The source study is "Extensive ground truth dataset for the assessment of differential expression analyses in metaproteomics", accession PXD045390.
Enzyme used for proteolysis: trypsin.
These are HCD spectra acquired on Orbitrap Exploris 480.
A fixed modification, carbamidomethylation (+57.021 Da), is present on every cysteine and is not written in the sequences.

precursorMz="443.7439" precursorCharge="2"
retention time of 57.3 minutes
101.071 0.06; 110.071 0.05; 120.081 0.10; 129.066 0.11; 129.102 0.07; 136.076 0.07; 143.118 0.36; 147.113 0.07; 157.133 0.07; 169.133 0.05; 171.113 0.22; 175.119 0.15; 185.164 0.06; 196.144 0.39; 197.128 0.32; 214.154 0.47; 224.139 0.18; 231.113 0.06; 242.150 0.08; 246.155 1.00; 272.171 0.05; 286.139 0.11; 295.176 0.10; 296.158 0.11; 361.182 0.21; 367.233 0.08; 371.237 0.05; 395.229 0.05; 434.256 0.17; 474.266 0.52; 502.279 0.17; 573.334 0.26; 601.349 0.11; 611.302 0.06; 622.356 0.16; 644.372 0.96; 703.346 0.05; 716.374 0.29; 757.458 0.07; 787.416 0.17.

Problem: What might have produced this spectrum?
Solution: VADVMVPR
Confidence: 0.99

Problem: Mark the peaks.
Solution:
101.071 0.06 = ?; 110.071 0.05 = ?; 120.081 0.10 = ?; 129.066 0.11 = ?; 129.102 0.07 = ?; 136.076 0.07 = ?; 143.118 0.36 = a2; 147.113 0.07 = ?; 157.133 0.07 = ?; 169.133 0.05 = ?; 171.113 0.22 = b2; 175.119 0.15 = y1; 185.164 0.06 = ?; 196.144 0.39 = ?; 197.128 0.32 = ?; 214.154 0.47 = ?; 224.139 0.18 = ?; 231.113 0.06 = ?; 242.150 0.08 = ?; 246.155 1.00 = ?; 272.171 0.05 = y2; 286.139 0.11 = b3; 295.176 0.10 = ?; 296.158 0.11 = ?; 361.182 0.21 = ?; 367.233 0.08 = ?; 371.237 0.05 = y3; 395.229 0.05 = ?; 434.256 0.17 = ?; 474.266 0.52 = ?; 502.279 0.17 = y4; 573.334 0.26 = ?; 601.349 0.11 = y5; 611.302 0.06 = ?; 622.356 0.16 = ?; 644.372 0.96 = ?; 703.346 0.05 = ?; 716.374 0.29 = y6; 757.458 0.07 = ?; 787.416 0.17 = y7.

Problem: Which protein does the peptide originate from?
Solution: Hemolysin-like protein (RL0392, Q1MMB9, Rhizobium johnstonii), residues 90 to 97; the same sequence is also encoded elsewhere (other genes: 15).

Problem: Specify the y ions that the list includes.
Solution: y1, y2, y3, y4, y5, y6 and y7.

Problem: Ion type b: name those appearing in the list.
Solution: b2 and b3.

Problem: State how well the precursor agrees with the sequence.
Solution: Calculation gives m/z 443.7444, hence an error of -1.1 ppm.